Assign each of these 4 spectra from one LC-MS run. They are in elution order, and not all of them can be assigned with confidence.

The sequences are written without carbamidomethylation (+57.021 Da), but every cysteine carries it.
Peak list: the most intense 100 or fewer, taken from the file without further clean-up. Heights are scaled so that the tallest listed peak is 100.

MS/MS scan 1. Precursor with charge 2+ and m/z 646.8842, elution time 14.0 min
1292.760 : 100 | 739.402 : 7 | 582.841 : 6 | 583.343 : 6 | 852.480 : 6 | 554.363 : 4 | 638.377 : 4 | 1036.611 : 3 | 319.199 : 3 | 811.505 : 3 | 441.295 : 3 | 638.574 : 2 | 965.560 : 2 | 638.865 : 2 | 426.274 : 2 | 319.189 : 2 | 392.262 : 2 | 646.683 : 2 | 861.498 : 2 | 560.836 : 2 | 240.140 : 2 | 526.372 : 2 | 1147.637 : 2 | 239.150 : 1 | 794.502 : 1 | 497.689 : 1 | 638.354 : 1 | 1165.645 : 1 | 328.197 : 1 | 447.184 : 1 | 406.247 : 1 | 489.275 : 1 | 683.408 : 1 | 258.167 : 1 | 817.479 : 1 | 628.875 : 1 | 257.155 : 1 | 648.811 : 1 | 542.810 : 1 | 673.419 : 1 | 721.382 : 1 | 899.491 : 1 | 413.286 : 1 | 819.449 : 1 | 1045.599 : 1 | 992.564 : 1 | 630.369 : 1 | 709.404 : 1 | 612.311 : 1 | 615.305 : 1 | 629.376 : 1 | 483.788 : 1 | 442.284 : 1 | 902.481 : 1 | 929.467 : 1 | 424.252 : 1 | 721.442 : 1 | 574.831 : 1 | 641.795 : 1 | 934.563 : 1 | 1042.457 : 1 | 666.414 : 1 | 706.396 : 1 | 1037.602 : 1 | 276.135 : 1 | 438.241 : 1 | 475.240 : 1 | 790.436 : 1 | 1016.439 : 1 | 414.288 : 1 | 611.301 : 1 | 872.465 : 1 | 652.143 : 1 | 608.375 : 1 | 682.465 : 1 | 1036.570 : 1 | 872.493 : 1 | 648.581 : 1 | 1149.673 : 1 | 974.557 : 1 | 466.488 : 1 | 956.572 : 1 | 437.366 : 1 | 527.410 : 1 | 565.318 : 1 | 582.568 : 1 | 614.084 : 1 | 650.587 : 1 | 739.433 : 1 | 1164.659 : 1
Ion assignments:
- 239.150: b(2)-18
- 319.199: y(3)
- 328.197: b(3)
- 406.247: b(7)^2+
- 424.252: b(4)-17
- 426.274: int QALI
- 526.372: a(5)
- 554.363: b(5)
- 565.318: b(10)-17^2+
- 582.841: y(10)^2+
- 583.343: y(10)^2+ isotope
- 611.301: y(5)
- 638.377: p-17^2+
- 682.465: b(6)
- 721.382: y(6)-18
- 739.402: y(6)
- 811.505: b(7)
- 852.480: y(7)
- 956.572: b(8)-18
- 965.560: y(8)
- 974.557: b(8)
- 1036.611: y(9)
- 1045.599: b(9)
- 1147.637: y(10)-17
- 1164.659: y(10)
- 1292.760: p
Candidate: KQALIKEYATK (secure)

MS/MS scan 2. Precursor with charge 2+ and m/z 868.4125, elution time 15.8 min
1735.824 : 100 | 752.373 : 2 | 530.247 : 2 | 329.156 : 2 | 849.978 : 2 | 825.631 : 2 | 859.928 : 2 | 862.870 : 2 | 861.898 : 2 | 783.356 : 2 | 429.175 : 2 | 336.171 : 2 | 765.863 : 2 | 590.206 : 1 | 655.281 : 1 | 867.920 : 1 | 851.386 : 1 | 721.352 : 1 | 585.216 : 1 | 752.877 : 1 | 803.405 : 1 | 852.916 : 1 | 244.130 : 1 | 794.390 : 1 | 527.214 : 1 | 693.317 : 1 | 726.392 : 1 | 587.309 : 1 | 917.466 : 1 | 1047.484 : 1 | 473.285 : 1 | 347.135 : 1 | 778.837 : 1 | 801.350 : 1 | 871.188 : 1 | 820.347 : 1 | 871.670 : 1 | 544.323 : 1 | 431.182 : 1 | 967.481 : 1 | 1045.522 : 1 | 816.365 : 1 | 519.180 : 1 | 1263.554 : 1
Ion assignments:
- 347.135: b(3)
- 473.285: y(4)
- 544.323: y(5)
- 587.309: y(10)^2+
- 752.373: y(13)^2+
- 752.877: y(13)^2+ isotope
- 794.390: y(14)-17^2+
- 801.350: b(7)-18
- 803.405: y(7)
- 917.466: y(8)
- 1045.522: y(9)
- 1263.554: b(11)
- 1735.824: p
Candidate: MTNTDKQNQMANAIR (uncertain)

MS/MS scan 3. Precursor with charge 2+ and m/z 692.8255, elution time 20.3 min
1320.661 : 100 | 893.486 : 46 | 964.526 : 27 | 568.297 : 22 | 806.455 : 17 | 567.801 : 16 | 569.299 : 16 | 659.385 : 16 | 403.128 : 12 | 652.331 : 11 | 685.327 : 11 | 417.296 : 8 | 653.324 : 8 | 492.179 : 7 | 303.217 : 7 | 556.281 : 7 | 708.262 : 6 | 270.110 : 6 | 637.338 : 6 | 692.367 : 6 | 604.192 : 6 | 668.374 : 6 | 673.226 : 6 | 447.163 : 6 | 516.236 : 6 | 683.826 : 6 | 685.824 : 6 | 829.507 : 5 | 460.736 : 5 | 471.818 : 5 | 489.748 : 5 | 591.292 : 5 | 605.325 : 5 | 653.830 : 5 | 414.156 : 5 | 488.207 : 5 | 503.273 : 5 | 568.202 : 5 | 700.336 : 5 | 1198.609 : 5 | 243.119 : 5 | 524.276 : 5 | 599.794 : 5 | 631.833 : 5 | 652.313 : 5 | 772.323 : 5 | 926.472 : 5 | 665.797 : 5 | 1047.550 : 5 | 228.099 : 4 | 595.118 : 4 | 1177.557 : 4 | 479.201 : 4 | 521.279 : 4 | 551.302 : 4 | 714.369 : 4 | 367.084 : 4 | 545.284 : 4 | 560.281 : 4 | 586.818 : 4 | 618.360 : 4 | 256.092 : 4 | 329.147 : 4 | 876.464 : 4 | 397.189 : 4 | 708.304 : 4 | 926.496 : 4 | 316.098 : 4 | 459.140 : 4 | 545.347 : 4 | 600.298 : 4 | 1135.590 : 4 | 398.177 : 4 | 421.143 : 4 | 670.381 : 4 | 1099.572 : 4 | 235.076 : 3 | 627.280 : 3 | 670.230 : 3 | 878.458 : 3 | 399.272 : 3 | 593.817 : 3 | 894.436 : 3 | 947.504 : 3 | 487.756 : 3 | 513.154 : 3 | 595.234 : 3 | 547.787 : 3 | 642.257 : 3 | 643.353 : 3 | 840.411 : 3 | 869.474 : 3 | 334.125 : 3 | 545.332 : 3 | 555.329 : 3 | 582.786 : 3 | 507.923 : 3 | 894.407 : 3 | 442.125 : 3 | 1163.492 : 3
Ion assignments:
- 256.092: b(3)-18
- 303.217: y(2)
- 399.272: y(3)-17
- 403.128: b(4)-18
- 421.143: b(4)
- 492.179: b(5)
- 545.347: y(4)
- 556.281: y(9)^2+
- 567.801: y(10)-64^2+
- 591.292: y(10)-17^2+
- 599.794: y(10)^2+
- 600.298: y(10)^2+ isotope
- 659.385: y(5)
- 683.826: p-18^2+
- 708.262: b(7)-18
- 806.455: y(6)
- 876.464: y(7)-17
- 893.486: y(7)
- 947.504: y(8)-17
- 964.526: y(8)
- 1198.609: y(10)
Candidate: DASM[+15.9949]ASFNELKR (probable)

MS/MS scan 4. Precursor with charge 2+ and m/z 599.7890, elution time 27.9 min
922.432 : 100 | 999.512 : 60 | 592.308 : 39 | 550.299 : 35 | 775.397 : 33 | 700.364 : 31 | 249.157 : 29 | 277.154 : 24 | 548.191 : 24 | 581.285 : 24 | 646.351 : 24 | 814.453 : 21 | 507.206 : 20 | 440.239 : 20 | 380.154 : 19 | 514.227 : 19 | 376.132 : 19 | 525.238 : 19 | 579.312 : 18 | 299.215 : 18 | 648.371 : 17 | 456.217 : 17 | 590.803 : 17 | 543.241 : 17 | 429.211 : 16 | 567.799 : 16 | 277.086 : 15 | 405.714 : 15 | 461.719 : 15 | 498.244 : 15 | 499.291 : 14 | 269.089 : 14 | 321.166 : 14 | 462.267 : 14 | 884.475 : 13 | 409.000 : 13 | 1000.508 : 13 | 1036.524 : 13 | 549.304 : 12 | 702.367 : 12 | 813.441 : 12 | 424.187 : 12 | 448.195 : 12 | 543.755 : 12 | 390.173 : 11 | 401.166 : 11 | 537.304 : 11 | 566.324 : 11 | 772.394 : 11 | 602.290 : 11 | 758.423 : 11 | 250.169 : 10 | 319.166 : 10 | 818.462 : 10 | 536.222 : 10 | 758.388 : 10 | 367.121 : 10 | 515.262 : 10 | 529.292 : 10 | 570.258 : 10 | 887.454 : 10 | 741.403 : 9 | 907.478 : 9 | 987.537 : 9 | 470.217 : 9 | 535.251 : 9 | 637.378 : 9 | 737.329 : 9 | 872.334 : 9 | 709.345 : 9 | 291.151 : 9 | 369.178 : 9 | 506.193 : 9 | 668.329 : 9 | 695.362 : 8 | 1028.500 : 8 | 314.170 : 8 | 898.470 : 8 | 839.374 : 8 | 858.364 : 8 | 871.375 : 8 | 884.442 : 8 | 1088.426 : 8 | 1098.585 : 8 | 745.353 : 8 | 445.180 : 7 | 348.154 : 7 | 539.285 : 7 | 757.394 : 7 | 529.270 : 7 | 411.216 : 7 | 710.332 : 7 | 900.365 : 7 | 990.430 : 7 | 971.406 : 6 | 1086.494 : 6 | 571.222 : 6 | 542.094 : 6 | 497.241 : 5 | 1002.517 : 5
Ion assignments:
- 249.157: a(2)
- 277.154: b(2)
- 424.187: b(3)
- 461.719: y(8)^2+
- 462.267: y(4)
- 549.304: y(5)
- 646.351: y(6)
- 737.329: b(6)
- 757.394: y(7)-18
- 775.397: y(7)
- 922.432: y(8)
Candidate: YIM[+15.9949]EPSPFAK (probable)

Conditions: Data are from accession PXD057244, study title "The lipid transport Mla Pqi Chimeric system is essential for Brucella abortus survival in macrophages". Origin (species): Brucella abortus. Sample details: material: cell lysate; extract: Strep-tag affinity pull-down of MpcA (MagStrep XT beads). Protein digestion was performed with trypsin. The mass spectrometer used for acquisition was timsTOF Pro.